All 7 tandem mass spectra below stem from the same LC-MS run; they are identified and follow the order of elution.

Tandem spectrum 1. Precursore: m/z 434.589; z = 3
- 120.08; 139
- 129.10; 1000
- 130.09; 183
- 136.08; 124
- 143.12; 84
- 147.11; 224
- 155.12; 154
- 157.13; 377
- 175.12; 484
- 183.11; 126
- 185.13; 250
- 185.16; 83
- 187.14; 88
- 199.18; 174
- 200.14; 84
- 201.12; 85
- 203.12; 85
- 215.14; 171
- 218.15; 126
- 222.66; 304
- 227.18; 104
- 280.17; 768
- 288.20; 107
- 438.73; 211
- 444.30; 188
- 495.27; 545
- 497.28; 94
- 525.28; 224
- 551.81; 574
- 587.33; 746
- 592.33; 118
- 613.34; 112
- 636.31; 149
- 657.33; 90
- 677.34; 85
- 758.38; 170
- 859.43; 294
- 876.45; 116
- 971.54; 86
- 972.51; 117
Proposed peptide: KAILTTDDRIR
Confidence: secure, 99%
Also possible: none in contention
Identified fragments:
internal-AI-CO	157.13
y1	175.12
b2-NH3	183.11
internal-AI	185.13
internal-LT-CO	187.14
internal-IL-CO	199.18
b2	200.14
internal-LT	215.14
y3 2+	222.66
internal-IL	227.18
y4 2+	280.17
y2	288.20
y7 2+	438.73
y3	444.30
y8 2+	495.27
y9 2+	551.81
y10 2+	587.33
y5-NH3	657.33
y6-NH3	758.38
y7-NH3	859.43
y7	876.45
y8-NH3	972.51

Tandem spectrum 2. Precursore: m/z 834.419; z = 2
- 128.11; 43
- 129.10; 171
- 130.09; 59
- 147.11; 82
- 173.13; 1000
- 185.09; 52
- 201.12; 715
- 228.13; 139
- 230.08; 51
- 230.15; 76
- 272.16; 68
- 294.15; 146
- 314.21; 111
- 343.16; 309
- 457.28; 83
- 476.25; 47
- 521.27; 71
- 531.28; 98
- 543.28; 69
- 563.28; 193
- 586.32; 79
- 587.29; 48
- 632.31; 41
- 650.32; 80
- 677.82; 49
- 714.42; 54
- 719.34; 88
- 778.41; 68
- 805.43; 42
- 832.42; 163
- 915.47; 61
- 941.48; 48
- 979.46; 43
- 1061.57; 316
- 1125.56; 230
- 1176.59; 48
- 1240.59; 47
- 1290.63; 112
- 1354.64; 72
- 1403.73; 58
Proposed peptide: TVINDPSYKENIM[Oxidation]K
Confidence: secure, 99%
Also possible: none in contention
Identified fragments:
y1-H2O	129.10
y1-NH3	130.09
y1	147.11
a2	173.13
internal-PS	185.09
b2	201.12
internal-IN	228.13
internal-ND	230.08
y2-CH4SO	230.15
y2	294.15
b3	314.21
internal-IND	343.16
y4-CH4SO	457.28
internal-PSYK	476.25
y4	521.27
y9-CH4SO 2+	531.28
b5	543.28
y9 2+	563.28
y5-CH4SO	586.32
y5-H2O	632.31
y5	650.32
y11 2+	677.82
y6-CH4SO	714.42
internal-PSYKEN	719.34
y6	778.41
y7	941.48
y9-CH4SO	1061.57
y9	1125.56
y10-CH4SO	1176.59
y10	1240.59
y11-CH4SO	1290.63
y11	1354.64
y12-CH4SO	1403.73

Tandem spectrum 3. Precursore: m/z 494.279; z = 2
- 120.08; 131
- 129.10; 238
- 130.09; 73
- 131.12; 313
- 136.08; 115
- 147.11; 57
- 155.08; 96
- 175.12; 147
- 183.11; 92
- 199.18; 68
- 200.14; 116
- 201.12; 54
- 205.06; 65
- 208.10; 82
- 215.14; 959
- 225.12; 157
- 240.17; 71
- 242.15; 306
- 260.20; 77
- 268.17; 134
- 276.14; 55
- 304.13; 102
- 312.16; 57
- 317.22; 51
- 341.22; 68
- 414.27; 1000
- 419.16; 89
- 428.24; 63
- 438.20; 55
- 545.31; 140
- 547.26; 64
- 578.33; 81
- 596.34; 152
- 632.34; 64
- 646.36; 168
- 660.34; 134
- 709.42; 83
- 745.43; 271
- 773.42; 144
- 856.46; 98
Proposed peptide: LQVTMPGIK isolated at M+1
Confidence: probable, 90%
Also possible: none in contention
Identified fragments:
y1-H2O	129.10
y1-NH3	130.09
y1	147.11
internal-PG	155.08
internal-VT-H2O	183.11
internal-VT	201.12
b2-NH3	225.12
b2	242.15
y2	260.20
internal-PGI	268.17
y3	317.22
b3	341.22
y4	414.27
y8-H2O 2+	428.24
y5	545.31
y6	646.36
y7	745.43
y8-NH3	856.46

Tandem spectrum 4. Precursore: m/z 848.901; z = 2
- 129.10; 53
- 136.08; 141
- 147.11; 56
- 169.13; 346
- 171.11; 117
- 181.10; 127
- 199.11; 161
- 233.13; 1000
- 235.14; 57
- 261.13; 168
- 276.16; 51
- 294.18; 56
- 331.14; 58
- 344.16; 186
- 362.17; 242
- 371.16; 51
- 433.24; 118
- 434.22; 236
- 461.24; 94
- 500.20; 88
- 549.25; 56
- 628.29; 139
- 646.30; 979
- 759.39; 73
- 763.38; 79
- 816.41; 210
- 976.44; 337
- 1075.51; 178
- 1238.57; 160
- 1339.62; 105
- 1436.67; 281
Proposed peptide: M[Oxidation]LPTYVC[Carbamidomethyl]GLPDGTEK
Confidence: secure, 99%
Also possible: none in contention
Identified fragments:
y1-H2O	129.10
imm Y	136.08
y1	147.11
internal-GL	171.11
internal-PT-H2O	181.10
internal-PT	199.11
a2	233.13
b2	261.13
y2	276.16
b3-CH4SO	294.18
internal-C[Carbamidomethyl]GL	331.14
internal-PTY-H2O	344.16
internal-PTY	362.17
internal-PDGT	371.16
y4	434.22
internal-PTYV	461.24
internal-PDGTE	500.20
y5	549.25
y6-H2O	628.29
y6	646.30
y7	759.39
y8	816.41
y9	976.44
y10	1075.51
y11	1238.57
y12	1339.62
y13	1436.67

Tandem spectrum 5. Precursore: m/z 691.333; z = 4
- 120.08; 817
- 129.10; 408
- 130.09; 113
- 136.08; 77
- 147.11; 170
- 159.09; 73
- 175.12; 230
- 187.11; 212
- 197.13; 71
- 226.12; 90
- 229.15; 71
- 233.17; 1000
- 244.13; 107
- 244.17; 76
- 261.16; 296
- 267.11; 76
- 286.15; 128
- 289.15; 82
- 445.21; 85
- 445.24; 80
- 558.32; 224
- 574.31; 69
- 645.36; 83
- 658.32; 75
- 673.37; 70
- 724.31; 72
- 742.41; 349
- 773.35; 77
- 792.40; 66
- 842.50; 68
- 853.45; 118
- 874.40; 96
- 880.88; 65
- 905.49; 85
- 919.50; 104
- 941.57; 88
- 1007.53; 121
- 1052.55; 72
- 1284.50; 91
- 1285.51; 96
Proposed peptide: FIVDGWHEMDAENPLHQPSPSLNK isolated at M+1
Confidence: probable, 90%
Also possible: none in contention
Identified fragments:
imm F	120.08
y1-H2O	129.10
y1-NH3	130.09
y1	147.11
imm W	159.09
internal-QP	226.12
a2	233.17
y2-NH3	244.13
b2	261.16
internal-HE	267.11
y5	558.32
y6	645.36
y7	742.41
y8-NH3	853.45
y9	1007.53

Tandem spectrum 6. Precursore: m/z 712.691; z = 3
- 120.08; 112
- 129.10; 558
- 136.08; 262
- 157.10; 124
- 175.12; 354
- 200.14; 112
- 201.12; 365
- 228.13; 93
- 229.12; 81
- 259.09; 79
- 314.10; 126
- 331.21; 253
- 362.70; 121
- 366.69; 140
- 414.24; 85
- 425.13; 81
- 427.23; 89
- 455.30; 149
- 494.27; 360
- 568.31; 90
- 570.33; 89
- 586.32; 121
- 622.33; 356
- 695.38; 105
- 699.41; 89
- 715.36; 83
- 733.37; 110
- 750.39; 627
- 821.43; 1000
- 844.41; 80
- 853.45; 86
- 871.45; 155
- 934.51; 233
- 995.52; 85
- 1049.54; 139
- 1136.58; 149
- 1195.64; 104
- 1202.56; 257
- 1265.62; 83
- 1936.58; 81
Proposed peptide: [Carbamyl]-LAKVDATEESDLAQQYGVR
Confidence: secure, 99%
Also possible: none in contention
Identified fragments:
a1	129.10
imm Y	136.08
b1	157.10
y1	175.12
a2	200.14
internal-DL-CO	201.12
b2	228.13
internal-DL	229.12
internal-EE	259.09
y3	331.21
b7-H2O 2+	362.70
internal-AKVD	414.24
b8-H2O 2+	427.23
b4	455.30
y4	494.27
b5	570.33
y5	622.33
y6-NH3	733.37
y6	750.39
y7	821.43
b8-H2O	853.45
b8	871.45
y8	934.51
y9	1049.54
y10	1136.58
b11	1202.56
y11	1265.62

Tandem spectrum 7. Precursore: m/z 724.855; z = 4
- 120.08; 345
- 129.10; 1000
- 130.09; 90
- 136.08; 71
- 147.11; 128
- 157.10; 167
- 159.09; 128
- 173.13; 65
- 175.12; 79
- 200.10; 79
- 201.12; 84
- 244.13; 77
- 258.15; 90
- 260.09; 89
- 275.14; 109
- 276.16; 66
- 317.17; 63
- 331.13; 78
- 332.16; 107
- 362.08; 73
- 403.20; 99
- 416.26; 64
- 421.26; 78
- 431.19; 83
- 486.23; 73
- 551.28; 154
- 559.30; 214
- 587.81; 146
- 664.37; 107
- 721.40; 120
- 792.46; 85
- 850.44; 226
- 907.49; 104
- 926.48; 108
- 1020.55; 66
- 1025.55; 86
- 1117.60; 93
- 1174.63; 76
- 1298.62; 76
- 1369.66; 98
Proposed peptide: GVSGDWKNHFTVAQAEDFDKLFQEK
Confidence: probable, 90%
Also possible: none in contention
Identified fragments:
imm F	120.08
a2	129.10
y1-NH3	130.09
y1	147.11
b2	157.10
imm W	159.09
internal-TV-CO	173.13
internal-AQ	200.10
internal-TV	201.12
b3	244.13
y2-H2O	258.15
internal-SGD	260.09
y2	276.16
y4	551.28
y5	664.37
y6	792.46
y7	907.49
y10	1298.62
y11	1369.66

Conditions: Biological source: Homo sapiens. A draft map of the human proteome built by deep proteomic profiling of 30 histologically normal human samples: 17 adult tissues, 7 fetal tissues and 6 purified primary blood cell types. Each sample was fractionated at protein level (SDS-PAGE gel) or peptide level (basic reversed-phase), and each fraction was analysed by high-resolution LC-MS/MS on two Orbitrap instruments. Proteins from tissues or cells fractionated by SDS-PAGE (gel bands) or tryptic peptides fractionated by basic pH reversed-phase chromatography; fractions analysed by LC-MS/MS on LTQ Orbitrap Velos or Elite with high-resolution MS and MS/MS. Sample conditions: clinical group: histologically normal; time: fetal; material: liver; extract: basic reversed-phase peptide fractionation; method: basic reversed-phase fractionation, LTQ Orbitrap Elite; fraction: 18. Peptides were generated by digestion with trypsin. Fragmented by HCD.